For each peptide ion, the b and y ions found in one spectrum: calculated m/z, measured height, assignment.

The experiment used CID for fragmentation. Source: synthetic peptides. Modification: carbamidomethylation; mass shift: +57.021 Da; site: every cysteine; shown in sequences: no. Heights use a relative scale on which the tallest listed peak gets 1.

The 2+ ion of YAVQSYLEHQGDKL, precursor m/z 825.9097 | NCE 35
708.86(1.000) <y12++>
1189.58(0.740) <y10+>
697.36(0.614) <y6+>
939.49(0.492) <y8+>
1102.55(0.402) <y9+>
1091.52(0.326) <b9+>
760.36(0.322) <b13++>
1391.62(0.293) <b12+>
1219.57(0.226) <b10+>
1317.64(0.201) <y11+>
744.38(0.196) <y13++>
560.30(0.175) <y5+>
659.33(0.166) <y11++>
696.31(0.148) <b12++>
432.25(0.147) <y4+>
549.27(0.134) <b5+>
954.46(0.111) <b8+>
334.18(0.082) <b3+>
712.33(0.079) <b6+>
462.23(0.070) <b4+>
260.20(0.063) <y2+>
1276.60(0.054) <b11+>
595.30(0.054) <y10++>
1416.71(0.044) <y12+>
235.11(0.036) <b2+>
375.22(0.032) <y3+>
610.29(0.012) <b10++>
546.26(0.010) <b9++>
470.25(0.008) <y8++>
1487.75(0.003) <y13+>
1519.72(0.001) <b13+>

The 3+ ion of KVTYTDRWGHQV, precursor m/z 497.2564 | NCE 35
681.33(1.000) <y11++>
622.81(0.835) <b10++>
631.80(0.647) <y10++>
686.84(0.328) <b11++>
449.22(0.120) <y7++>
391.71(0.113) <y6++>
228.17(0.102) <b2+>
864.46(0.101) <b7+>
383.20(0.070) <y3+>
581.28(0.060) <y9++>
708.36(0.048) <b6+>
246.14(0.042) <y2+>
440.23(0.038) <y4+>
432.73(0.025) <b7++>
782.41(0.021) <y6+>
626.30(0.019) <y5+>
593.33(0.016) <b5+>
554.28(0.015) <b9++>
329.22(0.010) <b3+>
897.43(0.010) <y7+>
525.77(0.009) <b8++>
297.17(0.008) <b5++>
998.48(0.006) <y8+>
354.68(0.005) <b6++>
192.11(0.005) <y3++>
1107.56(0.005) <b9+>
1161.54(0.002) <y9+>
165.11(0.001) <b3++>

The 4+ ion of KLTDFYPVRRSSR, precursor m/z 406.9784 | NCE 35
499.60(1.000) <y12+++>
389.88(0.960) <y9+++>
461.91(0.563) <y11+++>
458.26(0.066) <b4+>
429.26(0.045) <y7++>
641.84(0.036) <y10++>
374.21(0.034) <b9+++>
428.23(0.030) <y10+++>
692.36(0.024) <y11++>
505.28(0.019) <y4+>
584.32(0.017) <y9++>
384.70(0.015) <b6++>
510.79(0.010) <y8++>
343.23(0.010) <b3+>
286.51(0.009) <y7+++>
340.86(0.006) <y8+++>
380.73(0.006) <y6++>
175.10(0.006) <y3++>
175.12(0.006) <y1+>
605.33(0.006) <b5+>
349.18(0.005) <y3+>
242.19(0.005) <b2+>
682.38(0.003) <b11++>
253.15(0.002) <y4++>
331.20(0.002) <y5++>
433.23(0.002) <b7++>
426.24(0.002) <b10+++>
169.10(0.002) <y4+++>
262.15(0.002) <y2+>
303.17(0.002) <b5++>
768.39(0.001) <b6+>
455.25(0.001) <b11+++>
254.16(0.001) <y6+++>
221.13(0.001) <y5+++>
661.39(0.001) <y5+>
172.12(0.001) <b3++>
857.51(0.001) <y7+>

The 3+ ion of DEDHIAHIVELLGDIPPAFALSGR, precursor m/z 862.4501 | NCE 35
835.92(1.000) <b15++>
915.50(0.696) <y9+>
779.38(0.292) <b14++>
693.36(0.176) <b12++>
458.26(0.151) <y9++>
636.81(0.140) <b11++>
721.87(0.099) <b13++>
1200.64(0.085) <y12+>
1670.84(0.042) <b15+>
1143.62(0.038) <y11+>
818.34(0.032) <b7+>
818.45(0.032) <y8+>
580.27(0.031) <b10++>
1028.59(0.029) <y10+>
1134.09(0.021) <b21++>
884.45(0.017) <b16++>
884.50(0.017) <y17++>
650.36(0.014) <y6+>
1042.03(0.012) <b19++>
1030.50(0.010) <b9+>
1177.60(0.010) <b22++>
1077.55(0.009) <b20++>
503.29(0.009) <y5+>
968.49(0.008) <b18++>
1272.62(0.007) <b11+>
514.80(0.007) <y10++>
1159.54(0.006) <b10+>
1313.72(0.005) <y13+>
1557.75(0.005) <b14+>
827.96(0.005) <y16++>
319.17(0.005) <y3+>
432.26(0.004) <y4+>
681.28(0.004) <b6+>
466.22(0.004) <b8++>
409.68(0.003) <b7++>
409.73(0.003) <y8++>
657.36(0.003) <y13++>
931.43(0.003) <b8+>
713.91(0.002) <y14++>
778.43(0.002) <y15++>
1385.71(0.002) <b12+>
515.75(0.002) <b9++>
953.03(0.002) <y18++>
988.55(0.001) <y19++>
572.31(0.001) <y11++>
600.82(0.001) <y12++>
1171.14(0.001) <y22++>
1113.62(0.001) <y21++>
610.25(0.001) <b5+>
1426.81(0.001) <y14+>
1206.12(0.001) <b23++>
360.10(0.001) <b3+>
1555.85(0.001) <y15+>
1045.09(0.001) <y20++>
1442.73(0.001) <b13+>
1654.92(0.001) <y16+>
249.08(0.001) <b4++>
305.63(0.001) <b5++>

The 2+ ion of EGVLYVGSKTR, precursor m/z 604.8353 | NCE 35
548.32(1.000) <y5+>
647.38(0.902) <y6+>
810.45(0.831) <y7+>
462.27(0.408) <y8++>
923.53(0.295) <y8+>
540.31(0.237) <y10++>
286.14(0.167) <b3+>
491.29(0.123) <y4+>
405.73(0.122) <y7++>
511.80(0.105) <y9++>
562.29(0.096) <b5+>
404.26(0.096) <y3+>
661.36(0.069) <b6+>
276.17(0.064) <y2+>
399.22(0.048) <b4+>
187.07(0.045) <b2+>
324.20(0.037) <y6++>
933.50(0.031) <b9+>
1034.55(0.020) <b10+>
718.38(0.010) <b7+>
175.12(0.010) <y1+>
805.41(0.009) <b8+>
1022.60(0.007) <y9+>
274.66(0.005) <y5++>
1079.62(0.003) <y10+>
467.26(0.002) <b9++>

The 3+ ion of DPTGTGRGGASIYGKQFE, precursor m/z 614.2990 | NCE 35
847.42(1.000) <b17++>
764.38(0.936) <y15++>
771.37(0.904) <y6+>
814.90(0.491) <y16++>
535.76(0.327) <b12++>
773.88(0.285) <b16++>
685.33(0.280) <b7+>
685.35(0.280) <y13++>
735.87(0.266) <y14++>
386.19(0.261) <y6++>
521.76(0.195) <y9++>
479.22(0.182) <b11++>
1070.52(0.122) <b12+>
314.13(0.115) <b3+>
957.44(0.109) <b11+>
608.30(0.106) <y5+>
709.85(0.104) <b15++>
295.13(0.100) <y2+>
870.41(0.096) <b10+>
550.27(0.078) <y10++>
884.45(0.077) <y7+>
472.20(0.068) <b5+>
551.28(0.066) <y4+>
423.19(0.060) <y3+>
435.71(0.051) <b10++>
486.25(0.049) <y8++>
799.37(0.047) <b9+>
971.48(0.046) <y8+>
442.73(0.045) <y7++>
645.81(0.041) <b14++>
213.09(0.036) <b2+>
742.35(0.031) <b8+>
656.84(0.030) <y12++>
529.23(0.024) <b6+>
400.19(0.023) <b9++>
371.16(0.023) <b4+>
276.14(0.018) <y4++>
863.43(0.017) <y17++>
343.17(0.012) <b7++>
1042.52(0.009) <y9+>
1233.59(0.008) <b13+>
617.30(0.004) <b13++>
1156.56(0.004) <y11+>
1099.54(0.004) <y10+>
1290.61(0.003) <b14+>
1418.70(0.002) <b15+>
1470.73(0.001) <y14+>

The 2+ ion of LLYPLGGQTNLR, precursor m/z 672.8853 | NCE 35
559.80(1.000) <y10++>
955.53(0.894) <y9+>
478.27(0.825) <y9++>
390.24(0.159) <b3+>
745.40(0.144) <y7+>
227.18(0.081) <b2+>
688.37(0.074) <y6+>
1118.60(0.068) <y10+>
657.40(0.054) <b6+>
600.38(0.053) <b5+>
858.48(0.031) <y8+>
503.29(0.027) <y4+>
631.35(0.014) <y5+>
842.48(0.013) <b8+>
402.25(0.013) <y3+>
616.34(0.012) <y11++>
487.29(0.011) <b4+>
714.42(0.011) <b7+>
943.52(0.011) <b9+>
1170.65(0.009) <b11+>
288.20(0.009) <y2+>
1057.57(0.008) <b10+>
429.74(0.004) <y8++>
373.20(0.001) <y7++>
1231.68(0.001) <y11+>

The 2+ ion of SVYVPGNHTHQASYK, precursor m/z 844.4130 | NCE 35
1239.59(1.000) <y11+>
620.30(0.983) <y11++>
751.36(0.304) <y13++>
350.17(0.228) <b3+>
669.83(0.176) <y12++>
1291.62(0.107) <b12+>
771.36(0.097) <b14++>
468.25(0.096) <y4+>
449.24(0.086) <b4+>
733.36(0.084) <y6+>
596.30(0.080) <y5+>
971.47(0.064) <y8+>
603.31(0.063) <b6+>
543.26(0.053) <y9++>
1220.58(0.045) <b11+>
397.21(0.044) <y3+>
1142.53(0.043) <y10+>
486.24(0.043) <y8++>
955.46(0.043) <b9+>
717.36(0.032) <b7+>
1541.71(0.028) <b14+>
1378.65(0.028) <b13+>
310.18(0.026) <y2+>
646.31(0.025) <b12++>
546.29(0.021) <b5+>
571.77(0.020) <y10++>
1092.52(0.019) <b10+>
854.42(0.014) <b8+>
478.24(0.011) <b9++>
1338.65(0.011) <y12+>
1085.51(0.009) <y9+>
1501.72(0.003) <y13+>

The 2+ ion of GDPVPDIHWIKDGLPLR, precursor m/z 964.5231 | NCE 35
878.50(1.000) <y15++>
780.44(0.362) <y13++>
555.36(0.102) <y5+>
1559.87(0.063) <y13+>
674.40(0.059) <y11++>
1097.65(0.053) <y9+>
1234.71(0.049) <y10+>
1373.68(0.049) <b12+>
911.57(0.045) <y8+>
798.48(0.038) <y7+>
1347.79(0.035) <y11+>
1017.48(0.030) <b9+>
831.40(0.026) <b8+>
670.39(0.025) <y6+>
498.34(0.019) <y4+>
1130.56(0.017) <b10+>
385.26(0.014) <y3+>
694.34(0.013) <b7+>
1543.79(0.012) <b14+>
617.86(0.009) <y10++>
731.91(0.009) <y12++>
1462.82(0.009) <y12+>
369.18(0.009) <b4+>
1258.66(0.008) <b11+>
877.47(0.008) <b16++>
1753.93(0.007) <b16+>
772.40(0.007) <b14++>
1658.94(0.005) <y14+>
581.26(0.005) <b6+>
466.23(0.004) <b5+>
549.33(0.003) <y9++>
1430.71(0.003) <b13+>
715.86(0.003) <b13++>
456.29(0.003) <y8++>
687.35(0.002) <b12++>
509.24(0.002) <b9++>
565.79(0.002) <b10++>
1755.99(0.001) <y15+>
1640.84(0.001) <b15+>
416.20(0.001) <b8++>
288.20(0.001) <y2+>

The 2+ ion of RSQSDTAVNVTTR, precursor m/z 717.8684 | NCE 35
861.48(1.000) <y8+>
574.26(0.811) <b5+>
959.45(0.158) <b9+>
1278.63(0.137) <y12+>
845.41(0.133) <b8+>
1058.52(0.120) <b10+>
1260.62(0.081) <b12+>
746.34(0.078) <b7+>
760.43(0.057) <y7+>
1159.57(0.053) <b11+>
675.31(0.044) <b6+>
590.33(0.043) <y5+>
976.51(0.043) <y9+>
689.39(0.042) <y6+>
1191.60(0.037) <y11+>
476.28(0.035) <y4+>
1063.54(0.030) <y10+>
377.21(0.029) <y3+>
529.76(0.026) <b10++>
459.23(0.025) <b4+>
480.23(0.015) <b9++>
373.68(0.014) <b7++>
276.17(0.013) <y2+>
372.20(0.013) <b3+>
580.29(0.013) <b11++>
431.24(0.012) <y8++>
532.27(0.010) <y10++>
423.21(0.009) <b8++>
244.14(0.008) <b2+>
380.72(0.003) <y7++>
338.16(0.003) <b6++>
596.30(0.003) <y11++>
630.81(0.002) <b12++>
345.20(0.001) <y6++>

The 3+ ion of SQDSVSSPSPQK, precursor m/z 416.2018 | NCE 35
516.25(1.000) <y10++>
517.23(0.652) <b5+>
556.31(0.418) <y5+>
216.10(0.388) <b2+>
278.66(0.367) <y5++>
372.22(0.240) <y3+>
365.69(0.211) <y7++>
604.26(0.167) <b6+>
322.17(0.147) <y6++>
147.11(0.144) <y1+>
691.29(0.093) <b7+>
331.12(0.089) <b3+>
730.37(0.076) <y7+>
643.34(0.055) <y6+>
418.16(0.045) <b4+>
275.17(0.042) <y2+>
458.74(0.039) <y9++>
580.28(0.033) <y11++>
459.26(0.032) <y4+>
230.13(0.019) <y4++>
186.62(0.013) <y3++>
138.09(0.008) <y2++>
788.34(0.008) <b8+>

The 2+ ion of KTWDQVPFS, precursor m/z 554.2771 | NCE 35
758.38(1.000) <b6+>
350.17(0.665) <y3+>
501.76(0.176) <b8++>
428.22(0.140) <b7++>
449.24(0.092) <y4+>
659.31(0.080) <b5+>
1002.50(0.056) <b8+>
253.12(0.026) <y2+>
531.26(0.025) <b4+>
416.23(0.020) <b3+>
692.33(0.014) <y6+>
855.44(0.013) <b7+>
878.40(0.012) <y7+>
577.30(0.008) <y5+>
379.70(0.006) <b6++>
230.15(0.005) <b2+>
979.45(0.001) <y8+>
330.16(0.001) <b5++>
266.13(0.001) <b4++>